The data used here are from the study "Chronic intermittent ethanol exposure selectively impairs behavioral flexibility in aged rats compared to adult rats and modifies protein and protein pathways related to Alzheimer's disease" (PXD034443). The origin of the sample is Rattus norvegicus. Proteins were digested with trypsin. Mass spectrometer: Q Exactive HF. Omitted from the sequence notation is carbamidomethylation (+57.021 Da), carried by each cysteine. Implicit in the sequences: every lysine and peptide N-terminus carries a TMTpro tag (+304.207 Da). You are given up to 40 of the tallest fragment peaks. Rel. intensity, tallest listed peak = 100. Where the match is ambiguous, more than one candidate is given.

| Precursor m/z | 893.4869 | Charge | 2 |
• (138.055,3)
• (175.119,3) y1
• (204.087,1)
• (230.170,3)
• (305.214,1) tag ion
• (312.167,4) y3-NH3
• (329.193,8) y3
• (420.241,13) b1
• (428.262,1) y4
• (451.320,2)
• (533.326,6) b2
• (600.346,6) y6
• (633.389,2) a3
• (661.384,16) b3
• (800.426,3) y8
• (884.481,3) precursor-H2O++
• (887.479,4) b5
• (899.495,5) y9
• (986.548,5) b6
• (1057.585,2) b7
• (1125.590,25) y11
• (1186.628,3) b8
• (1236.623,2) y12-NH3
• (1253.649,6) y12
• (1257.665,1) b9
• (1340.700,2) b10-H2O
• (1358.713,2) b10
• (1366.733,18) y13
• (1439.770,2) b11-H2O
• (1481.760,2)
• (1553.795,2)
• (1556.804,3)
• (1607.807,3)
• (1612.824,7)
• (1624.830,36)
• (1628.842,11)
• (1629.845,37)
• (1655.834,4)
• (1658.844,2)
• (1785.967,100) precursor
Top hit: DIQPEVAEATVPGR [0.90]
PTMs: only the fixed ones | Precursor mass error: -0.0 ppm | Observed mass: 1784.959 Da | Residues the ladder does not order: P4-E5, P12-G13